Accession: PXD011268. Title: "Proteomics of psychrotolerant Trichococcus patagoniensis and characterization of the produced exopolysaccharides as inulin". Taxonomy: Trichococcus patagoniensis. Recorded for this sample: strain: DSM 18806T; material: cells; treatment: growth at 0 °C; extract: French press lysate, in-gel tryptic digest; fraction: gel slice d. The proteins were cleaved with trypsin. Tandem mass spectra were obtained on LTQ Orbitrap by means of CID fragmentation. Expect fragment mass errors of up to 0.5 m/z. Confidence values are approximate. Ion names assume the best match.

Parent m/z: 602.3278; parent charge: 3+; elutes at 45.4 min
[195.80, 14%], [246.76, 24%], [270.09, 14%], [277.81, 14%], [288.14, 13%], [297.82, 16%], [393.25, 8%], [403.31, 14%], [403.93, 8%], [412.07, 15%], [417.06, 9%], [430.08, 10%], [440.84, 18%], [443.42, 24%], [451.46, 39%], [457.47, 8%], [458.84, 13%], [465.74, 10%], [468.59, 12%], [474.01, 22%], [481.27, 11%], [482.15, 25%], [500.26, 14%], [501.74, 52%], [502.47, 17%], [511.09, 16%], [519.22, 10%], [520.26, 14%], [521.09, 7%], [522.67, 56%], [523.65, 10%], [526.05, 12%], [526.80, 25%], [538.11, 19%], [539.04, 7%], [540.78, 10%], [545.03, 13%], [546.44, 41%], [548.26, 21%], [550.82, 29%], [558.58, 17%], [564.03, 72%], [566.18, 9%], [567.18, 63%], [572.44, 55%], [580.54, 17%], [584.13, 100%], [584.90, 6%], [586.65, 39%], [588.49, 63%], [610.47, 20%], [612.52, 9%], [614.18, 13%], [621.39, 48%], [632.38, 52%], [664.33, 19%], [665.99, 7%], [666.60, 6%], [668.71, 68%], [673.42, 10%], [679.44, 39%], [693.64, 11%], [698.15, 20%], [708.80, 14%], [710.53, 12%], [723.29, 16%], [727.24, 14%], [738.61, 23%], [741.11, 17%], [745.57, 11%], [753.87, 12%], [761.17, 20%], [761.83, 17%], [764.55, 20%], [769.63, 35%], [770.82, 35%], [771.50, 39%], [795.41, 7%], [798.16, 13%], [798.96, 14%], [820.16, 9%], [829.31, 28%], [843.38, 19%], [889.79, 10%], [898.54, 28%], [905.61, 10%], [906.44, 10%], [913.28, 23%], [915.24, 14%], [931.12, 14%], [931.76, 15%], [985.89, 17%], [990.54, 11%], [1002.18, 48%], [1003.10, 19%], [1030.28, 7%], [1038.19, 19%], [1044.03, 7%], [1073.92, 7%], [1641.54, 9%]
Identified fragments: 474.01 -> y4; 632.38 -> y6 +GT; 761.17 -> y7 +E; 1002.18 -> y9 +QI; 501.74 -> y9++; 572.44 -> y11++ +AA; 621.39 -> y12++ +P; 246.76 -> b2 +VF; 564.03 -> b5 +GFI; 931.12 -> b9; 522.67 -> b10++ +I; 665.99 -> b13++ +EGT; 614.18 -> y6-H2O; 393.25 -> b8-H2O++; 913.28 -> b9-H2O; 288.14 -> y2 or y5++; 1003.10 -> y9 13C
Hits:
1. VFGFIPAAQIEGTADLR: 99%
PTMs: none; Mass error: +5.3 ppm; Share of listed intensity explained: 26%; From protein: Signal peptidase I (C8U37_10813, A0A2T5IKU5); Residues: 187-203; Measured neutral mass: 1803.962 Da